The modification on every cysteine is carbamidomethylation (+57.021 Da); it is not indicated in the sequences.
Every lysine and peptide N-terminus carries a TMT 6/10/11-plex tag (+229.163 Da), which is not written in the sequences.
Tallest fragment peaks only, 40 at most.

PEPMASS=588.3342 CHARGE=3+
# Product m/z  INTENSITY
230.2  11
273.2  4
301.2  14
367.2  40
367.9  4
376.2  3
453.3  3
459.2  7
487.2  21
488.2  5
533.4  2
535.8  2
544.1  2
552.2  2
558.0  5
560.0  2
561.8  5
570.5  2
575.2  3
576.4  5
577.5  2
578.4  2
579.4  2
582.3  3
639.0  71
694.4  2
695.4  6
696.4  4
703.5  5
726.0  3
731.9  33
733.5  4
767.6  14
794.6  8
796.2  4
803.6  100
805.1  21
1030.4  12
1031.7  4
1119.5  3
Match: AWPGGCGDKK (prob. 0.99)
Chemical formula: C70[13C]12H130N17[15N]3O20S
Calculated monoisotopic mass: 1761.9805 Da
Mass error: +0.2 ppm
Bond coverage: 7 of 9
Organism: Saccharomyces cerevisiae
Order not shown by the fragments: P3-G4, G7-D8
Annotation: 376.2 y1 | 733.5 y2 | 367.2 y2++ | 453.3 y4++ | 533.4 y5++ | 561.8 y6++ | 639.0 y8++ | 731.9 y9++ | 301.2 b1 | 487.2 b2 | 1030.4 b8 | 694.4 b9++ | 273.2 a1 | 459.2 a2 | 488.2 b2 13C

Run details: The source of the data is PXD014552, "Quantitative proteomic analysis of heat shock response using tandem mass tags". The sample was obtained from Saccharomyces cerevisiae. Sample details: run type: fraction series; method: TMT 2-plex, multinotch SPS-MS3, Orbitrap Fusion; fraction: super-fraction 11. Fragment tolerance: 0.5 m/z.